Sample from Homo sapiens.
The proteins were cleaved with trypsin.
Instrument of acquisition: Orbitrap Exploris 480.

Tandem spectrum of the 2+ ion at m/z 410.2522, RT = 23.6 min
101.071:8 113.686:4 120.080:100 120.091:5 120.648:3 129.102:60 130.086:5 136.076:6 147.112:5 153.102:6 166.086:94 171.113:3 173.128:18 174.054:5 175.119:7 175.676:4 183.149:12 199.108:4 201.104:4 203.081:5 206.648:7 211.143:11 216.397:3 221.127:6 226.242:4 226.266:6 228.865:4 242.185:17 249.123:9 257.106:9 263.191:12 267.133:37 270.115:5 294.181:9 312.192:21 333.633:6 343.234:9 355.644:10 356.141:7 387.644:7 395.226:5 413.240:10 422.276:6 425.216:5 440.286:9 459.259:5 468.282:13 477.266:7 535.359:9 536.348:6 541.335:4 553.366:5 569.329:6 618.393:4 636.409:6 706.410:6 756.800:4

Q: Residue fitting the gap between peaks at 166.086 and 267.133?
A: The two peaks differ by 101.047; this matches threonine (T), residue mass 101.048.

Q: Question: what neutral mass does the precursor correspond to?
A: It is 818.490 Da, since (m/z − 1.00728) × 2 gives that value.

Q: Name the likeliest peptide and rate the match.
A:
  LKTPITF: confident, 99%

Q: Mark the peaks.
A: imm(F) = 120.08, y(1) = 166.09, internal TP-CO = 171.11, internal PI-CO = 183.15, internal TP = 199.11, internal PI = 211.14, b(2) = 242.19, y(2)-H2O = 249.12, y(2) = 267.13, internal TPI-H2O = 294.18, internal TPI = 312.19, b(3) = 343.23, internal TPIT = 413.24, b(4)-H2O = 422.28, b(4) = 440.29, y(4)-H2O = 459.26, y(4) = 477.27, b(5)-H2O = 535.36, b(5)-NH3 = 536.35, b(5) = 553.37, b(6)-H2O = 636.41, y(6) = 706.41

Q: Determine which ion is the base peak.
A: m/z: 120.080 | Ion: imm(F) | Description: the immonium ion of phenylalanine

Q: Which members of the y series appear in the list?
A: y1, y2, y4 and y6.